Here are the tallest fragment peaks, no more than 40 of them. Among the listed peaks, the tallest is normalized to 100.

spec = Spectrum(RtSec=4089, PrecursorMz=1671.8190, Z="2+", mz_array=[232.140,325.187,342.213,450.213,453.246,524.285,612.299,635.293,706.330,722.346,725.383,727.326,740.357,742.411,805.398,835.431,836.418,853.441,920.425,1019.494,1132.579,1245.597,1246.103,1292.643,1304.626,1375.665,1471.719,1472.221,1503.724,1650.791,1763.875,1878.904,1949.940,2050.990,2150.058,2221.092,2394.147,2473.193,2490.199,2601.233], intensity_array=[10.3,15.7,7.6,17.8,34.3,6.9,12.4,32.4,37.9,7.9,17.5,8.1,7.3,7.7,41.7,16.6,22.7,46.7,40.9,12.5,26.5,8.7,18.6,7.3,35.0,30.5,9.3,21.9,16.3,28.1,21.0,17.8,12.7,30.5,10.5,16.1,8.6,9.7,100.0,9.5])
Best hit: LTDAPNLQPGDAVTADIFQAGDLVDVAGQSMGR (secure)
Modifications: none
Theoretical neutral mass: 3341.6198 Da
Explained intensity: 92%
Bond coverage: 22 of 32
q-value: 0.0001
Species: Synechocystis sp.
Stretches of unproven order: L1-A4, P5-N6, P9-D11, G21-D22, G28-Q29, S30-M31, G32-R33
Interpreted peaks: 232.140 (y2), 450.213 (y4), 635.293 (y6), 706.330 (y7), 805.398 (y8), 920.425 (y9), 1019.494 (y10), 1132.579 (y11), 1304.626 (y13), 1375.665 (y14), 1503.724 (y15), 1650.791 (y16), 1763.875 (y17), 1878.904 (y18), 1949.940 (y19), 2050.990 (y20), 2150.058 (y21), 2221.092 (y22), 2490.199 (y25), 1245.597 (y25^2), 1471.719 (y29^2), 612.299 (b6), 725.383 (b7), 853.441 (b8), 1292.643 (b13), 2601.233 (y26-NH3), 835.431 (b8-H2O), 836.418 (b8-NH3), 325.187 (int(PNL)), 453.246 (int(PNLQ)), 1246.103 (y25^2 isotope), 1472.221 (y29^2 isotope)

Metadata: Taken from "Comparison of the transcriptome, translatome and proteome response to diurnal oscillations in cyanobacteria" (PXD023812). The sample was prepared from Synechocystis sp. PCC 6803 substr. GT-I. Sample conditions: strain: PCC 6803 substrain GT-I; material: cells; medium: BG-11; setting: turbidostat photobioreactor, artificial day-night light regime, 7% CO2. The peptides result from digestion with trypsin. Instrument: Q Exactive HF, HCD.